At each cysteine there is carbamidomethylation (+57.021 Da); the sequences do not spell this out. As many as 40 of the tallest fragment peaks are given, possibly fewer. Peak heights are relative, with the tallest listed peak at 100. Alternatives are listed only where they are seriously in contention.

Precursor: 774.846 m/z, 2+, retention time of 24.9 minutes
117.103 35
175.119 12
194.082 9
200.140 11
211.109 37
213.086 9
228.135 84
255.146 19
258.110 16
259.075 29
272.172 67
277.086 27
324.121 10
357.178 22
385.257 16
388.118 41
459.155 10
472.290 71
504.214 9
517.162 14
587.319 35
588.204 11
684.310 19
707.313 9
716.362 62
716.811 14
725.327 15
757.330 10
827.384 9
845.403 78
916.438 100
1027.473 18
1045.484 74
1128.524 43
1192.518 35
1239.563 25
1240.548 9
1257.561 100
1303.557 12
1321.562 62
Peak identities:
175.119 → y1
272.172 → y2
385.257 → y3
472.290 → y4
587.319 → y5
716.362 → y6
845.403 → y7
916.438 → y8
1045.484 → y9
1192.518 → y10
1321.562 → y11
228.135 → b2
357.178 → b3
504.214 → b4
255.146 → y2-NH3
827.384 → y7-H2O
1027.473 → y9-H2O
1128.524 → y10-CH4SO
1257.561 → y11-CH4SO
1303.557 → y11-H2O
211.109 → b2-NH3
200.140 → a2
258.110 → QE internal
259.075 → EM[+15.9949]-H2O internal
277.086 → EM[+15.9949] internal
Interpretation: VQEM[+15.9949]EAEEDSLPR [confident, 99%]
Modifications: oxidation on M4; Chemical formula: C62H101N17O27S; Monoisotopic mass: 1547.6774 Da; Share of listed intensity explained: 81%; Bonds covered: 11 of 12; Measured neutral mass: 1547.677 Da; Residues the ladder does not order: V1-Q2

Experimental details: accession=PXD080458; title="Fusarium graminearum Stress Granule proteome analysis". Sample organism: Fusarium graminearum. Stress granule-enriched fraction separated by SDS-PAGE; bands excised and trypsin digested; EASY-nLC-1000 with PepMap C18, 90 min gradient; Q Exactive, positive mode, data-dependent top-10 HCD. Sample conditions: extract: stress granule-enriched fraction. Proteolysis: trypsin. Spectra were acquired on Q Exactive.